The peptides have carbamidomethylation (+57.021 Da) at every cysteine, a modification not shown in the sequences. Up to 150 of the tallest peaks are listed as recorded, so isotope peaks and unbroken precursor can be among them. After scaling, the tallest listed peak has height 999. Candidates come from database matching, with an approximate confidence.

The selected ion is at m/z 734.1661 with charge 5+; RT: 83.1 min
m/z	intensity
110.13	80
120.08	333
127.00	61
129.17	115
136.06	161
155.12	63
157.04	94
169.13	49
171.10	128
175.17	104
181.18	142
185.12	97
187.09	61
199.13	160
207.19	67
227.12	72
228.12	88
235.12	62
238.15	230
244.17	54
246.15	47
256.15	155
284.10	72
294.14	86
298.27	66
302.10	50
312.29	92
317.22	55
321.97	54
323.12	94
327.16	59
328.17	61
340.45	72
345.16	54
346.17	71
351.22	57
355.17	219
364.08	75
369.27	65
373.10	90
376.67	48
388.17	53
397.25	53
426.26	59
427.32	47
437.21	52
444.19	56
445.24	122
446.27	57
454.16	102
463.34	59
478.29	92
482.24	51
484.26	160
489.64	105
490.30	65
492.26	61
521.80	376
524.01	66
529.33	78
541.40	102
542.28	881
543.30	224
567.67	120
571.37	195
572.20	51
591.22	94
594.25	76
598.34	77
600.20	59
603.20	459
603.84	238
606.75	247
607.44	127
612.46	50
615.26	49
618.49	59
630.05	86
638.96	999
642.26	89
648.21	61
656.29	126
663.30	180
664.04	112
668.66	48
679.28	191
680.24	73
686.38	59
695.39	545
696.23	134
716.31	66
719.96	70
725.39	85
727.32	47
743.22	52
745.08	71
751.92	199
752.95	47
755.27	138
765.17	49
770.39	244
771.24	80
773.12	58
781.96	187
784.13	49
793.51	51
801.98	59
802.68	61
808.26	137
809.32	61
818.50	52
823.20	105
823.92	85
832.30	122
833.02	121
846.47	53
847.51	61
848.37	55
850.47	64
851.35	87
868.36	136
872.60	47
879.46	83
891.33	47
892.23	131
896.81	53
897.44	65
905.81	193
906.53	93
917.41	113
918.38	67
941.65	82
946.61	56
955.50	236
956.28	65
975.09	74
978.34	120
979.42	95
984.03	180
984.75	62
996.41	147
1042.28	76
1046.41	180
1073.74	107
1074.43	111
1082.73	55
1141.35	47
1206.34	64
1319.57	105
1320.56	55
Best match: RVVEGTQFECLKDTFVGPTLIAYSM[+15.9949]EHPGAAAR 99%
Mods: oxidation on M25; Calculated monoisotopic mass: 3665.7970 Da; Precursor error: -0.8 ppm; Bond coverage: 27 of 32; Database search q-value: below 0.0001; Neutral mass: 3665.794 Da; Order taken from the database: R1-V2, C10-L11, K12-D13, F15-V16, P18-T19
Matched peaks: 638.96: y12²⁺, 542.28: y6, 695.39: y13²⁺, 603.20: y11²⁺, 521.80: y10²⁺, 120.08: immonium F, 770.39: b7, 955.50: y9 or b16²⁺, 238.15: b2-H2O, 543.30: y6+i, 355.17: b3, 751.92: y14²⁺, 679.28: y7, 781.96: b13²⁺, 984.03: b17²⁺, 1046.41: b9, 136.06: immonium Y, 484.26: b4, 256.15: b2, 808.26: y8, 832.30: b14²⁺, 445.24: y5, 917.41: b8, 1319.57: b11, 175.17: y1, 541.40: b5, 157.04: y1-H2O, 478.29: y9²⁺, 642.26: b6, 228.12: a2 or y2-H2O, 851.35: y16²⁺, 879.46: y17²⁺, 110.13: immonium H, 771.24: b7+i, 680.24: y7+i, 918.38: b8+i, 809.32: y8+i, 1320.56: b11+i, 317.22: y3, 388.17: y4, 246.15: y2

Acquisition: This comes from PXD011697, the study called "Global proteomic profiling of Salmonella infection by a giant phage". The sample was sourced from Salmonella phage SPN3US. Sample conditions: material: cells; medium: M9CA medium with glucose. Digestion was done with trypsin. MS/MS acquired on Orbitrap Fusion Lumos. MS2 resolution: low (0.5 m/z tolerance).